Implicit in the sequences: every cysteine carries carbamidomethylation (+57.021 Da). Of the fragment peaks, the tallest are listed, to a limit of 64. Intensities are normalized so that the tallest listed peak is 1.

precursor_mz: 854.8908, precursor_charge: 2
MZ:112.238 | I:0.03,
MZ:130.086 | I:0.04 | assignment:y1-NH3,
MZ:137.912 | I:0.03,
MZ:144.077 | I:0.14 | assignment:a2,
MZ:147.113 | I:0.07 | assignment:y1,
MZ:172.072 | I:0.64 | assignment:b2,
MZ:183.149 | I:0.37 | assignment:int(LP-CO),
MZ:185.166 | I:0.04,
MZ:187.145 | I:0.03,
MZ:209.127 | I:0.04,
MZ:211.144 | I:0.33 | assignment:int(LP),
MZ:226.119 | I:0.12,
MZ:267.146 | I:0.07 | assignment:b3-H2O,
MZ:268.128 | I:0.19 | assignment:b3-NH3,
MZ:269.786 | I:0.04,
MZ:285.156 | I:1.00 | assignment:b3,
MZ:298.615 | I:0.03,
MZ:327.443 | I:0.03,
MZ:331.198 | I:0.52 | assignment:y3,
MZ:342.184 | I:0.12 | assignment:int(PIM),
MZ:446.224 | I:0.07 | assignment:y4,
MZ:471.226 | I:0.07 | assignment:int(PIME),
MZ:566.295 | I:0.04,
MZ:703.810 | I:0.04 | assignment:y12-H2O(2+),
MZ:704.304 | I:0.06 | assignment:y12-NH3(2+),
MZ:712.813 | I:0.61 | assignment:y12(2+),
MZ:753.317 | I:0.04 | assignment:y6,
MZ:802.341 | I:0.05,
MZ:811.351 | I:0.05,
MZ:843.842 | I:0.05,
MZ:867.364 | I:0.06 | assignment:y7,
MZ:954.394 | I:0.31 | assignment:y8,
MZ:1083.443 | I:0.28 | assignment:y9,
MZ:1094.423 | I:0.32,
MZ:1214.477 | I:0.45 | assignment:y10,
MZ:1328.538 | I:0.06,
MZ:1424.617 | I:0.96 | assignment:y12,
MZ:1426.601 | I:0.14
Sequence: NGLPIMESNCFDPSK
Posterior probability: 99%
Next best: n/a
Modifications: only the fixed ones | Precursor mass error: +4.3 ppm | From protein: NADH dehydrogenase [ubiquinone] 1 beta subcomplex subunit 11, mitochondrial (NDUFB11, Q9NX14) | Taxon: Homo sapiens

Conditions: The sample derives from Homo sapiens. The fragmentation method was HCD.